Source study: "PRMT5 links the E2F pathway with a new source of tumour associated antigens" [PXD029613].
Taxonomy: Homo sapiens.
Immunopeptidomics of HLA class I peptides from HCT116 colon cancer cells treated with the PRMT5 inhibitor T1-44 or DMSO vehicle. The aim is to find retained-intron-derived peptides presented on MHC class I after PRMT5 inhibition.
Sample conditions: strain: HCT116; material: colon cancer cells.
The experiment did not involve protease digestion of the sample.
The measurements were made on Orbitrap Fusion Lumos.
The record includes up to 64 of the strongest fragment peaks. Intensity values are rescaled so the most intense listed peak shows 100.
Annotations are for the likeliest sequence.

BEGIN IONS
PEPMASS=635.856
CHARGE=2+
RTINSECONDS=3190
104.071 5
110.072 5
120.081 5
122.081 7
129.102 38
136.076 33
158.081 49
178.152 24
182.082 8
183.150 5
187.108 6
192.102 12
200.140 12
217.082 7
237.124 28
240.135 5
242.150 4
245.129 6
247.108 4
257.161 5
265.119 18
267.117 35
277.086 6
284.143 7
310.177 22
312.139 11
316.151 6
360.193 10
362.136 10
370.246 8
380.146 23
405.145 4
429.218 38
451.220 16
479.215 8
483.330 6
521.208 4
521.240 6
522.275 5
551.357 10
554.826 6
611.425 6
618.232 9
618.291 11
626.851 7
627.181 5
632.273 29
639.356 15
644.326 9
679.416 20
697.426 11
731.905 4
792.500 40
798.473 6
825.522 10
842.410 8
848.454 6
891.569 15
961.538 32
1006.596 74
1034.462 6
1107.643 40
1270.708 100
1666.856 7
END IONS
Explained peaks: 182.08 y1 +Y | 310.18 y2 +K | 551.36 y4 +KI | 679.42 y5 +Q | 792.50 y6 +L | 891.57 y7 +V | 1006.60 y8 +D | 1107.64 y9 +T | 265.12 b2 +YT | 380.15 b3 +D | 479.22 b4 +V | 848.45 b7 +LQK | 961.54 b8 +I | 247.11 b2-H2O | 362.14 b3-H2O | 237.12 a2 | 451.22 a4 | 626.85 prec-H2O²⁺ | 1270.71 prec | 316.15 int(TDV) | 370.25 int(LQK) | 483.33 int(LQKI) | 136.08 immonium Y
What it could be:
1. YTDVLQKIKY [0.99]
Mods: none
Calculated mass: 1269.6969 Da
Matched intensity: 54%
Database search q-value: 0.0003
Protein: Epidermal growth factor receptor kinase substrate 8-like protein 1 (EPS8L1, Q8TE68)
Protein positions: 316-325